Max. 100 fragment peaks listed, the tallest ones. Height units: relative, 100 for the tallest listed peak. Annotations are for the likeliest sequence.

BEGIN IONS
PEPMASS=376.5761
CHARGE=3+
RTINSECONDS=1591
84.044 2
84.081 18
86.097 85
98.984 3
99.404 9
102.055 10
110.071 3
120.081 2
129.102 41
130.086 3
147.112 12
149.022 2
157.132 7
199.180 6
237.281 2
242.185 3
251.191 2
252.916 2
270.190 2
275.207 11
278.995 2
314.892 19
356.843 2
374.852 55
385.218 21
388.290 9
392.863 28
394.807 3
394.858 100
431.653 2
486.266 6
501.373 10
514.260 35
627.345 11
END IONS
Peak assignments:
m/z 147.11: y1 +K
m/z 275.21: y2 +K
m/z 388.29: y3 +L
m/z 501.37: y4 +L
m/z 251.19: y4++
m/z 270.19: b2 +RL
m/z 385.22: b3 +D
m/z 514.26: b4 +E
m/z 627.35: b5 +L
m/z 129.10: y1-H2O
m/z 130.09: y1-NH3
m/z 486.27: a4
m/z 84.04: immonium E-H2O
m/z 84.08: immonium K-NH3
m/z 86.10: immonium L/I
m/z 102.06: immonium E
Putative peptide: RLDELLLKK
Reliability: near certain, 99%
Alternative assignments: none
PTMs: none | Calculated monoisotopic mass: 1126.7074 Da | Precursor error: -0.8 ppm | Measured neutral mass: 1126.706 Da | Order not fixed by the main ion series: R1-L2

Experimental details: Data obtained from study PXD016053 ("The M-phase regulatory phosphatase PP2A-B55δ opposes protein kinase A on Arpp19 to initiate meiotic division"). The sample under study is from Xenopus laevis. The study asks which phosphatase dephosphorylates Arpp19 at serine 109 to release Xenopus oocytes from prophase arrest in response to progesterone, and identifies PP2A-B55δ. Proteomic analysis by LC-MS/MS was used in support of this work. Cleavage enzyme: trypsin. MS used: Q Exactive Plus.